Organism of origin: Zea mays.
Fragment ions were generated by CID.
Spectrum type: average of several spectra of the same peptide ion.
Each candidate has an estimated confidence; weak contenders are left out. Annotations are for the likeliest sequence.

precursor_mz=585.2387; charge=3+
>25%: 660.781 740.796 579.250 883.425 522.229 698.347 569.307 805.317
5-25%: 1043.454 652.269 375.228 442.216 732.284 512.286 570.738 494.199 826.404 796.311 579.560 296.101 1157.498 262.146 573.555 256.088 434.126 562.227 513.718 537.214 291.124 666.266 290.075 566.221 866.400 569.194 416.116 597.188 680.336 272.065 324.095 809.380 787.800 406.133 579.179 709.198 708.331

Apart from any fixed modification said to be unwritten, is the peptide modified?
Yes. Modification(s): carbamidomethylation on C4 and carbamidomethylation on C7.

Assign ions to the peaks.
b3-H2O = 256.088, y2 = 262.146, int EC[Carbamidomethyl]-H2O = 272.065, int EC[Carbamidomethyl] = 290.075, int C[Carbamidomethyl]Y-CO = 296.101, int C[Carbamidomethyl]Y = 324.095, y3 = 375.228, a4 = 406.133, b4-H2O = 416.116, b4 = 434.126, y8²⁺ = 442.216, y12³⁺ = 494.199, y4 = 512.286, y9-NH3²⁺ = 513.718, y9²⁺ = 522.229, y13³⁺ = 537.214, y14³⁺ = 566.221, a5 = 569.194, y5 = 569.307, y10-NH3²⁺ = 570.738, b5-H2O = 579.179, y10²⁺ = 579.250, b5 = 597.188, y11-NH3²⁺ = 652.269, y11²⁺ = 660.781, y6-H2O = 680.336, y6 = 698.347, y12-NH3²⁺ = 732.284, y12²⁺ = 740.796, y13-H2O²⁺ = 796.311, y13²⁺ = 805.317, y7-NH3 = 809.380, y7 = 826.404, y8-NH3 = 866.400, y8 = 883.425, y9 = 1043.454, y10 = 1157.498

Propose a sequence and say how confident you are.
GSEC[Carbamidomethyl]YNC[Carbamidomethyl]GQEGHISR (confident)